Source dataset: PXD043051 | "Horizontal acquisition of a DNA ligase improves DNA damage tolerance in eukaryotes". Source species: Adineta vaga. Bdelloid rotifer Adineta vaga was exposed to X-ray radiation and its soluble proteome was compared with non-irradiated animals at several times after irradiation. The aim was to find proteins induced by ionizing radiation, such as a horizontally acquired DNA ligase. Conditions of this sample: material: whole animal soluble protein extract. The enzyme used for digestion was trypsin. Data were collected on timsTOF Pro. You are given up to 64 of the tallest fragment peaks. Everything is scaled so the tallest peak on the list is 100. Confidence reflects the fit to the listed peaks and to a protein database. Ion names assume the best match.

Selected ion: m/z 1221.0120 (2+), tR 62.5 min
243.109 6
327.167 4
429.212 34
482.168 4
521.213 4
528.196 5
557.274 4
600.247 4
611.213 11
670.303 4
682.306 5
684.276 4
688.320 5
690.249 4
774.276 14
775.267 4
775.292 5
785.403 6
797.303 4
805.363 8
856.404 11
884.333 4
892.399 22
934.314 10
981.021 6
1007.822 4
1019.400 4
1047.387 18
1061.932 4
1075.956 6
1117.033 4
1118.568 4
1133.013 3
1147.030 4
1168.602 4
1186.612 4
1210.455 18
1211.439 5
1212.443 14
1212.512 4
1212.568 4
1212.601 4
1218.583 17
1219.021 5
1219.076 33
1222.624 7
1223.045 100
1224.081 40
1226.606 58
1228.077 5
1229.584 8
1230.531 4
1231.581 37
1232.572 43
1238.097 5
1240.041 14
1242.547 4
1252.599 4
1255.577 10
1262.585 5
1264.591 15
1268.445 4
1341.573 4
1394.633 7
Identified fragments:
b4: 482.17
int(YC(cam)LY): 600.25
b5: 611.21
b6: 774.28
y6: 805.36
y7: 892.40
b7: 934.31
a8: 1019.40
b8: 1047.39
b9: 1210.46
precursor-NH3^2: 1212.51
y10: 1231.58
y11: 1394.63
Peptide candidates:
  YSAC(cam)EYC(cam)LYPLESC(cam)EQNVR: fairly confident
Theoretical neutral mass: 2440.0134 Da
Precursor error: -1.6 ppm
Share of listed intensity explained: 22%
Observed mass: 2440.009 Da
Order not shown by the fragments: Y1-C4, P10-E12, C14-R19